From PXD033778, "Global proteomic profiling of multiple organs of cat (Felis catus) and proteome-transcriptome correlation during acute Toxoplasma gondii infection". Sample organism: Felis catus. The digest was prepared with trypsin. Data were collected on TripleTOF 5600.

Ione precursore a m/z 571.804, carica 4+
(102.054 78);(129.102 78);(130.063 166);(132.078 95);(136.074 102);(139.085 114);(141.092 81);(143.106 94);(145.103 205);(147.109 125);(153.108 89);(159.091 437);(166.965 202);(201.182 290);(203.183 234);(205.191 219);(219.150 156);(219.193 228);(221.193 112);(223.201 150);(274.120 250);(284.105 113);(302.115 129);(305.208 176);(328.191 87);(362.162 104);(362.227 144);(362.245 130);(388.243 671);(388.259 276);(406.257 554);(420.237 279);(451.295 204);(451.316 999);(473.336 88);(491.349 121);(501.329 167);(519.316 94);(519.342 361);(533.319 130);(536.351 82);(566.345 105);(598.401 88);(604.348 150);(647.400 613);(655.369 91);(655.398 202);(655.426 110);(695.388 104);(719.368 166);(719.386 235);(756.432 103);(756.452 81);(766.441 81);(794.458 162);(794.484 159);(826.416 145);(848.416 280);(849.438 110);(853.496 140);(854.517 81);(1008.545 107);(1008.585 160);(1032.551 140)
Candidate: [iTRAQ8plex]-DLADELALVDVMEDK[iTRAQ8plex] (90%)
PTMs: an iTRAQ 8-plex tag on the N-terminus and an iTRAQ 8-plex tag on K15
Matched intensity: 22%
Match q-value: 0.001
Organism: Felis catus
Neutral mass: 2283.187 Da
Assigned peaks: 102.054 immonium E, 420.237 b1, 451.316 y1, 533.319 b2, 566.345 y2, 604.348 b3, 695.388 y3, 719.386 b4, 826.416 y4, 848.416 b5, 1032.551 b7